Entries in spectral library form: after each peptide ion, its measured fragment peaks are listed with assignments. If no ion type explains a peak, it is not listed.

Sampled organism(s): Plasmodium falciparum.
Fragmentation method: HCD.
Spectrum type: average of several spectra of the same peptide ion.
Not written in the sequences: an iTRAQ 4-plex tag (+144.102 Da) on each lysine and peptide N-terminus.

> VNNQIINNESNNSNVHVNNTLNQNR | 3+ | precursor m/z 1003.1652
[110.0720,6089] <Imm-H>
[145.1092,4639] <whole tag>
[158.0933,582] <y1-NH3>
[175.1199,2651] <y1>
[184.0727,1204] <int. SN-H2O>
[202.0833,1570] <int. SN>
[209.1408,1653] <int. VH-CO>
[216.0990,856] <int. NT>
[216.1836,1475] <a1>
[226.0833,1042] <int. NE-H2O>
[228.1355,754] <int. IN>
[229.0942,3091] <int. NN>
[237.1358,1597] <int. VH>
[243.1099,1164] <int. NQ>
[244.0941,1074] <int. NE>
[244.1787,1798] <b1>
[272.1369,983] <y2-NH3>
[289.1634,2395] <y2>
[316.1266,620] <int. SNN>
[340.1271,717] <int. NNE-H2O>
[357.1542,1356] <int. NNQ>
[358.1366,796] <int. NNE>
[358.2227,1506] <b2>
[417.2229,867] <y3>
[444.2709,794] <a3>
[472.2665,3081] <b3>
[514.2391,876] <y4-NH3>
[531.2662,1776] <y4>
[572.3303,1892] <a4>
[583.2975,1071] <b4-NH3>
[600.3260,10000] <b4>
[605.3113,927] <y10 2+>
[644.3519,1115] <y5>
[685.4178,747] <a5>
[696.3848,1077] <b5-NH3>
[713.4112,5420] <b5>
[745.4008,1273] <y6>
[826.4956,2245] <b6>
[859.4438,1462] <y7>
[940.5399,616] <b7>
[956.4606,1130] <y8-NH3>
[973.4844,5068] <y8>
[1072.5559,3467] <y9>
[1192.5941,761] <y10-NH3>
[1209.6151,3245] <y10>
Match confidence: 99%

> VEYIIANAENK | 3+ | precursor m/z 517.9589
[102.0555,534] <Imm-E>
[136.0764,1484] <Imm-Y>
[145.1089,3174] <whole tag>
[157.1343,255] <int. IA-CO>
[158.0932,861] <int. AN-CO>
[173.0929,493] <int. AE-CO>
[185.1295,336] <int. IA>
[186.0883,1887] <int. AN>
[201.0882,392] <int. AE>
[216.1832,456] <a1>
[244.1785,973] <b1>
[257.1261,334] <int. ANA>
[291.2164,5366] <y1>
[299.1735,223] <int. IAN>
[315.1320,203] <int. NAE>
[345.2278,201] <a2>
[373.2224,2695] <b2>
[387.2529,213] <y2-H2O>
[388.2336,1556] <y2-NH3>
[405.2603,6021] <y2>
[508.2922,1790] <a3>
[516.2934,1648] <y3-H2O>
[534.3056,2273] <y3>
[536.2871,10000] <b3>
[587.3285,187] <y4-H2O>
[605.3415,1588] <y4>
[621.3772,1149] <a4>
[649.3721,6968] <b4>
[702.3584,602] <y5-NH3>
[719.3855,1035] <y5>
[762.4571,1689] <b5>
[773.3959,697] <y6-NH3>
[790.4230,666] <y6>
[833.4949,487] <b6>
Match confidence: 99%

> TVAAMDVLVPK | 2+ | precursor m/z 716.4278
[145.1086,1617] <whole tag>
[218.1617,532] <a1>
[246.1571,864] <b1>
[291.2152,2417] <y1>
[345.2262,792] <b2>
[370.2583,462] <y2-H2O>
[388.2682,10000] <y2>
[416.2630,1708] <b3>
[487.3004,1837] <b4>
[487.3374,570] <y3>
[618.3389,393] <b5>
[699.4916,170] <y5>
[733.3688,2377] <b6>
[814.5163,118] <y6>
[832.4368,1583] <b7>
[945.5222,614] <b8>
[1016.5945,176] <y8>
Match confidence: 99%

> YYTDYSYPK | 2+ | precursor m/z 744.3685
[136.0755,1111] <Imm-Y>
[145.1088,1830] <whole tag>
[291.2146,3372] <y1>
[311.1710,651] <y4-NH3 2+>
[370.2574,874] <y2-H2O>
[388.2675,10000] <y2>
[551.3308,774] <y3>
[554.2739,725] <b3-H2O>
[638.3630,803] <y4>
[687.3104,2197] <b4>
[801.4296,1058] <y5>
[850.3697,396] <b5>
[916.4573,523] <y6>
[919.3927,644] <b6-H2O>
[1017.5046,363] <y7>
Match confidence: 99%